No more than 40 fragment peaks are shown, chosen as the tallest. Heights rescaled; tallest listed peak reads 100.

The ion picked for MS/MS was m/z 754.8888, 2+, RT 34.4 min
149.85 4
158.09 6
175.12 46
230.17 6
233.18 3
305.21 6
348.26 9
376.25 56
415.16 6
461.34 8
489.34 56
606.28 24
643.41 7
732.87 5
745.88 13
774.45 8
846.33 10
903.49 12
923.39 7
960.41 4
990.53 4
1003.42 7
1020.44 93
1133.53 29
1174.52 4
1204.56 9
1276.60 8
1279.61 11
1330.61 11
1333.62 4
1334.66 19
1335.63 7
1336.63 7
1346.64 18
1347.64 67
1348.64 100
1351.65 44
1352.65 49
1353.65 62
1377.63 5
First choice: (tmtpro)-ALPGMESTQDR
Conf.: 0.99
Next best: none found
Molecular formula: C56[13C]7H106N16[15N]2O22S | Calculated monoisotopic mass: 1507.7625 Da | Error: +0.3 ppm | Explained intensity: 49% | Backbone bonds with an ion: 8 of 10 | Taxon: Mus musculus | Neutral mass: 1507.763 Da | Order not shown by the fragments: T8-D10
Matched peaks:
ion	m/z
y1-NH3	158.09
y1	175.12
intact tag	305.21
a1	348.26
b1	376.25
PGME internal	415.16
a2	461.34
b2	489.34
y5	606.28
b4	643.41
precursor-H2O++	745.88
b5	774.45
b6	903.49
y8	923.39
b7	990.53
y9-NH3	1003.42
y9	1020.44
y10	1133.53
b10	1334.66

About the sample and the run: The sample was prepared from Mus musculus. The sample: extract: streptavidin-enriched biotinylated proteins; fraction: fraction 4. Digestion was done with trypsin. Fragmentation was carried out by HCD.